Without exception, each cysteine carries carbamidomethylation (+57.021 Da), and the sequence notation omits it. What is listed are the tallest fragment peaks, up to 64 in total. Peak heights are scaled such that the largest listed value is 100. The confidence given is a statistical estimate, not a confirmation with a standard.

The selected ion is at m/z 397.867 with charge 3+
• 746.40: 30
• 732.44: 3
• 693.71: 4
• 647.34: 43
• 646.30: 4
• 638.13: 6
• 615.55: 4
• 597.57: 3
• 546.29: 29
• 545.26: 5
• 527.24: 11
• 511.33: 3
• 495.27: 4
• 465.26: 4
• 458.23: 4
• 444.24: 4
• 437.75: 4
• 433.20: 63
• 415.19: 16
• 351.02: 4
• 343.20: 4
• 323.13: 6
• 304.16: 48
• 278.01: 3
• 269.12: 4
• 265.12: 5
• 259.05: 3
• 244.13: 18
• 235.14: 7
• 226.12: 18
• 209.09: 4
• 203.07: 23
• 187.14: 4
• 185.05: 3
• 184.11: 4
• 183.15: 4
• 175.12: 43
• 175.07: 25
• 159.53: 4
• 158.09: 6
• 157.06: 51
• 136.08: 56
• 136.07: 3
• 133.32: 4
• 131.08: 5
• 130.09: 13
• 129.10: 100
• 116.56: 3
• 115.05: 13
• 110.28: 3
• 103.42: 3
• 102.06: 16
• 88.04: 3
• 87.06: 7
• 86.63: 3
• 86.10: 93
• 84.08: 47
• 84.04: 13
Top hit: SDDKVTLEER
Confidence: high
Alternative assignments: n/a
Chemical formula: C48H82N14O21; Calculated mass: 1190.5779 Da; Cleavages seen: 8 of 9; Order taken from the database: S1-D2
Annotation: 175.12 y1; 304.16 y2; 433.20 y3; 546.29 y4; 647.34 y5; 746.40 y6; 437.75 y7++; 495.27 y8++; 203.07 b2; 545.26 b5; 646.30 b6; 158.09 y1-NH3; 415.19 y3-H2O; 185.05 b2-H2O; 527.24 b5-H2O; 175.07 a2; 244.13 DK internal; 343.20 DKV internal; 444.24 DKVT internal; 458.23 DDKV internal; 84.04 imm E-H2O; 84.08 imm K-NH3; 86.10 imm L/I; 88.04 imm D; 102.06 imm E

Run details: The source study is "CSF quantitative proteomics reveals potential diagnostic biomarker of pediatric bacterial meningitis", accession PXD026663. The biological material was derived from Homo sapiens. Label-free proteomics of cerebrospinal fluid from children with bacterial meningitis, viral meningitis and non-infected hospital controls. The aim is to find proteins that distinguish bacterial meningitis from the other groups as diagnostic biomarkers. The sample: material: cerebrospinal fluid. Proteolytic enzyme: trypsin. These spectra were measured on Q Exactive. The peak lists were processed by MaxQuant, which moves fragments of known charge to their 1+ m/z.